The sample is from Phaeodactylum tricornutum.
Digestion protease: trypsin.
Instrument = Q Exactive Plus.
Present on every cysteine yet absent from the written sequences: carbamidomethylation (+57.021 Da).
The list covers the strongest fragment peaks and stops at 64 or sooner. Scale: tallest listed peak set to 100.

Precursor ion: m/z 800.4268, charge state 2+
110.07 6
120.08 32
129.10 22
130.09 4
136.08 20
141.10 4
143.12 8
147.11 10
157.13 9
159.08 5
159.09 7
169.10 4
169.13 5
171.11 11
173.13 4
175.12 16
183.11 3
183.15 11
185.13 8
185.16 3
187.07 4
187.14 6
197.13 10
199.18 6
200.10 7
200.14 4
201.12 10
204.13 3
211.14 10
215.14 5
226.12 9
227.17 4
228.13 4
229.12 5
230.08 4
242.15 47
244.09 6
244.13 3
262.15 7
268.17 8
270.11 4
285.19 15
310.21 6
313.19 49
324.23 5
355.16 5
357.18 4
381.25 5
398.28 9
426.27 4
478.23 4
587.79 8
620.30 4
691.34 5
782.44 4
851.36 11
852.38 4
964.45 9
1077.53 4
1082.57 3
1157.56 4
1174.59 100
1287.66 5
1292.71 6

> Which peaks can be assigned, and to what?
143.12 = a2, 157.13 = internal LA-CO, 159.08 = internal AS, 171.11 = b2, 175.12 = y1, 183.15 = internal IP-CO, 185.13 = internal LA, 199.18 = internal LL-CO, 211.14 = internal IP, 227.17 = internal LL, 242.15 = b3, 262.15 = y2, 285.19 = a4, 313.19 = b4, 324.23 = internal IPL, 398.28 = a5, 426.27 = b5, 478.23 = y4, 587.79 = y11^2+, 620.30 = y6, 691.34 = y7, 851.36 = y8, 964.45 = y9, 1077.53 = y10, 1157.56 = y11-NH3, 1174.59 = y11, 1287.66 = y12

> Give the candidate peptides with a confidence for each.
1. GLAAIPLLCAAASESR 0.99

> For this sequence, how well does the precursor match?
The mass error is -3.7 ppm, as the calculated m/z is 800.4298.

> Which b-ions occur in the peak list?
b2, b3, b4 and b5.